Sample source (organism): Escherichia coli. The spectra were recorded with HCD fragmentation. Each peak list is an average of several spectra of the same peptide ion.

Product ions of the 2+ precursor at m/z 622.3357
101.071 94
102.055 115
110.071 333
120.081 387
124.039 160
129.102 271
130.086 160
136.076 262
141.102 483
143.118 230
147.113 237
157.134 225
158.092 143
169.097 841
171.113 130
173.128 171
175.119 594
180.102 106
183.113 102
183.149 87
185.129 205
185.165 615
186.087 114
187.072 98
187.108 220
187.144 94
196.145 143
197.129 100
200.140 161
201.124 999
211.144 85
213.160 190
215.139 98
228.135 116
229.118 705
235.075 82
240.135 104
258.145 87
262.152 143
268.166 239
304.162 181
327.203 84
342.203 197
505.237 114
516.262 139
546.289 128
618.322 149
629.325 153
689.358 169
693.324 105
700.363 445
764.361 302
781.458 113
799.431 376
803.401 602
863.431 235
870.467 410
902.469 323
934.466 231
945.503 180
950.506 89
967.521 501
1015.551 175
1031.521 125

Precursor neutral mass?
The expression (m/z − 1.00728) × 2 evaluates to 1242.657 Da.

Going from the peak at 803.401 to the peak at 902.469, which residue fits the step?
gap=99.068; residue=valine (V); residue mass=99.068

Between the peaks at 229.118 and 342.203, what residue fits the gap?
Spacing 113.085 -> leucine or isoleucine (L/I), residue mass 113.084.

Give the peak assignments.
175.119	y1 +R
262.152	y2 +S
505.237	y4 +NE
618.322	y5 +L
689.358	y6 +A
803.401	y7 +N
902.469	y8 +V
1015.551	y9 +L
229.118	b2 +DI
342.203	b3 +L
158.092	y1-NH3
201.124	a2
327.203	internal LVN
102.055	E immonium

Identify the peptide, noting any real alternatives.
DILVNALNESR
How sure: 99%

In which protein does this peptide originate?
Methionine aminotransferase (ybdL, P77806), residues 300 to 310.

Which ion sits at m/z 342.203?
mz=342.203; ion=b3; description=the first 3 residues (DIL), charge 1+

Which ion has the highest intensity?
That's a2 at m/z 201.124, in other words the first 2 residues (DI), charge 1+, minus CO.